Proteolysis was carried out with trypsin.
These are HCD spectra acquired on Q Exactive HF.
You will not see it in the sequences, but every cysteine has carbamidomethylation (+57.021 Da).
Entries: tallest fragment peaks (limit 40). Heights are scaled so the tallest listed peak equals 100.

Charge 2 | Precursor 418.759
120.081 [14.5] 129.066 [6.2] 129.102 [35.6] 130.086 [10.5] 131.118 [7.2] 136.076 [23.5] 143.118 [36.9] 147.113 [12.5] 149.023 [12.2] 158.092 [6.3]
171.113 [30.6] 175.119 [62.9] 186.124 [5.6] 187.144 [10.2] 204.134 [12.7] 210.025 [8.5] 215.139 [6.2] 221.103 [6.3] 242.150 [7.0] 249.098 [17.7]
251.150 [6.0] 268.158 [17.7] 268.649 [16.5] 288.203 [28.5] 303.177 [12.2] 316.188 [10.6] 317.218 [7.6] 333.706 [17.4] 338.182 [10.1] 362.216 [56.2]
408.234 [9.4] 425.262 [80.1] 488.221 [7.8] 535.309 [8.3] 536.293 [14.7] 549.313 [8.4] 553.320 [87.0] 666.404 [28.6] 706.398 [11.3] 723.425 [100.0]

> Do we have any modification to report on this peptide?
None.

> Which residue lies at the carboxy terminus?
Arginine (R)

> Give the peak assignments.
y1+ +R (175.119) | y2+ +L (288.203) | y3+ +H (425.262) | y4+ +Q (553.320) | y5+ +L (666.404) | y5++ (333.706) | y6+ +G (723.425) | y6++ (362.216) | b2+ +LG (171.113) | b5+ +LQH (549.313) | y1-NH3+ (158.092) | y3-NH3+ (408.234) | y4-H2O+ (535.309) | y4-NH3+ (536.293) | y4-NH3++ (268.649) | y6-NH3+ (706.398) | a2+ (143.118) | internal LQ (242.150) | internal HL (251.150)

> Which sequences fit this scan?
LGLQHLR
Conf.: high, 99%

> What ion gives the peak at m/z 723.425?
m/z 723.425 = y6+; the last 6 residues (GLQHLR), charge 1+.